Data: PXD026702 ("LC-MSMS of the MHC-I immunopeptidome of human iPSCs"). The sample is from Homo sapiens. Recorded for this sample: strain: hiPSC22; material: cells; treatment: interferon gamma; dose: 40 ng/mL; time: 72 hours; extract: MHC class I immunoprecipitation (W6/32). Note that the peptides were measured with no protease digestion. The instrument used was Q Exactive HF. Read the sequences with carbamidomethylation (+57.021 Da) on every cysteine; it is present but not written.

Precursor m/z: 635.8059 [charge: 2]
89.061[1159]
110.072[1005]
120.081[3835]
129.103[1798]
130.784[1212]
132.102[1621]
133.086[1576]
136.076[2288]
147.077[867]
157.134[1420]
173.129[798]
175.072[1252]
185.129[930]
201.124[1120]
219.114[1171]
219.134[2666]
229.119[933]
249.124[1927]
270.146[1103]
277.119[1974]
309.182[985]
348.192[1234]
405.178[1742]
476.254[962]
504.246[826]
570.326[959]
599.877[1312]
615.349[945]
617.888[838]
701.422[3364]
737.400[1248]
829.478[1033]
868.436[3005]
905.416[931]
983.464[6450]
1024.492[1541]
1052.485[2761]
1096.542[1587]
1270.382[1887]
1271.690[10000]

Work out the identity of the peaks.
219.134 y2 +TV, 737.400 y6, 868.436 y7 +M, 983.464 y8 +D, 1096.542 y9 +L, 175.072 b2 +SS, 905.416 b8, 1052.485 b9 +F, 201.124 y2-H2O, 348.192 y3-H2O, 270.146 b3-H2O, 147.077 a2, 1024.492 a9, 120.081 Imm-F

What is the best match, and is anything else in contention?
SSLDMNRTFTV, probability 0.99

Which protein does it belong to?
RalBP1-associated Eps domain-containing protein 1 (REPS1, Q96D71), residues 561 to 571.

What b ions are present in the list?
b2, b8 and b9.

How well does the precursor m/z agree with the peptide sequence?
That is an error of -4.0 ppm, since the calculated m/z is 635.8084.